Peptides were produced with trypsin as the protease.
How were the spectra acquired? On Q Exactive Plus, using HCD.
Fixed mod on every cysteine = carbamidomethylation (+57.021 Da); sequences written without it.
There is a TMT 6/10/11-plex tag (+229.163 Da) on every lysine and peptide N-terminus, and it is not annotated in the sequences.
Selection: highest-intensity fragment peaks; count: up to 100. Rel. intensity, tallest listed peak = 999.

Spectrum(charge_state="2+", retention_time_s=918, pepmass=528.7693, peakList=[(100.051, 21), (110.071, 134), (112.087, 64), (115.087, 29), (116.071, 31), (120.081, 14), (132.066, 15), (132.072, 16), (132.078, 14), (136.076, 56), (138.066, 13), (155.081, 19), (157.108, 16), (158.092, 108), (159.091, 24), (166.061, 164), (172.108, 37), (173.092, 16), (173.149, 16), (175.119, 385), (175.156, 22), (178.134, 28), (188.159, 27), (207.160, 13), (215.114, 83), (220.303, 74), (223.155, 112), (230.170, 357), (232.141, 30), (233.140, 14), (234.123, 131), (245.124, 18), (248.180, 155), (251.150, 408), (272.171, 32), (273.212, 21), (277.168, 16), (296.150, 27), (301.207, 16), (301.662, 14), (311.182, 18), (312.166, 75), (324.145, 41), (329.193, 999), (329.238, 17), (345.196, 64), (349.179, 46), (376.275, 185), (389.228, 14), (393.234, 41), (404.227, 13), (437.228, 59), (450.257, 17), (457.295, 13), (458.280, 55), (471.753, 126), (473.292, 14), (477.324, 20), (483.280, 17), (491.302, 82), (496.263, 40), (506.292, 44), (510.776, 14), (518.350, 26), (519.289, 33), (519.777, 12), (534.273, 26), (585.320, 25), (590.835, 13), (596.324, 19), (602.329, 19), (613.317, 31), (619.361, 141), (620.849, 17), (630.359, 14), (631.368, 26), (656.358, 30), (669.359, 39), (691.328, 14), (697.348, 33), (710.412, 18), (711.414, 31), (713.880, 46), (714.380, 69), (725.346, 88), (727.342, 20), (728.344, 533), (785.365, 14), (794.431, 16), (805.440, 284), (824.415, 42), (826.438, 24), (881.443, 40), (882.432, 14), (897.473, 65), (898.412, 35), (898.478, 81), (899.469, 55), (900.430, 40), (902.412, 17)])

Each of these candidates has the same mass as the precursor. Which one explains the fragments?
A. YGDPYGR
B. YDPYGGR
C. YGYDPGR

Option C.

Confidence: 95%
Explained peaks: Imm-R-NH3 = 112.087; Imm-Y = 136.076; y1-H2O = 157.108; y1-NH3 = 158.092; y1 = 175.119; y2-NH3 = 215.114; intact tag = 230.170; y2 = 232.141; y3-H2O = 311.182; y3-NH3 = 312.166; y6-NH3++ = 324.145; y3 = 329.193; b1 = 393.234; b2 = 450.257; a3 = 585.320; b3 = 613.317; b4 = 728.344